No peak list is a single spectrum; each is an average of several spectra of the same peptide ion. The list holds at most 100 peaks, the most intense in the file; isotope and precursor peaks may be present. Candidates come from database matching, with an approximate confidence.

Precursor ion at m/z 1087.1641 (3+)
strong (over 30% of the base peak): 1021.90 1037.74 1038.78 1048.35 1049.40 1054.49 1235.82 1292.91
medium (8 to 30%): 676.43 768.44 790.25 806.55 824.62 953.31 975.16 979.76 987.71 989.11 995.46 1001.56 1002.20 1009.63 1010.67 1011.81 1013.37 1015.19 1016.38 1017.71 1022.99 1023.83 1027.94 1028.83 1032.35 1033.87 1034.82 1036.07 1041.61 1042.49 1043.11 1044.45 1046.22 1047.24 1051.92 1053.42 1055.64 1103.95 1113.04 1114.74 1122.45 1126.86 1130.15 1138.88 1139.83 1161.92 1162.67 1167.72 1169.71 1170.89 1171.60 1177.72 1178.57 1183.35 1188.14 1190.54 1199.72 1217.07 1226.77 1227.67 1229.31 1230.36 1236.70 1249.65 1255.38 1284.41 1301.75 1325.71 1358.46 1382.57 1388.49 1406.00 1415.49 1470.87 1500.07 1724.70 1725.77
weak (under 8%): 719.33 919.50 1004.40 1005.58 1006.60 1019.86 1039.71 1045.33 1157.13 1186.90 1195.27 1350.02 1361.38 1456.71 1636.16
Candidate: SPSDVKPLPSPDTDVPLSS(ph)VEIENPETSDQ
Conf.: 0.30
Competing matches: SPSDVKPLPS(ph)PDTDVPLSSVEIENPETSDQ (prob. 0.20); SPSDVKPLPSPDTDVPLS(ph)SVEIENPETSDQ (prob. 0.20); S(ph)PSDVKPLPSPDTDVPLSSVEIENPETSDQ (prob. 0.15)
Peak annotations (top candidate): 676.43 y6 | 790.25 y7 | 919.50 y8 | 1032.35 y9 | 1724.70 y15 | 768.44 b15(2+) | 1114.74 b21(2+) | 1235.82 b23(2+) | 1292.91 b24(2+) | 1186.90 b23-98(2+) | 1054.49 prec-98(3+) | 1725.77 y15 M+1

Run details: The material is from Plasmodium falciparum. Peptide fragmentation: CID. The fragment scans are low resolution (about ±0.5 m/z).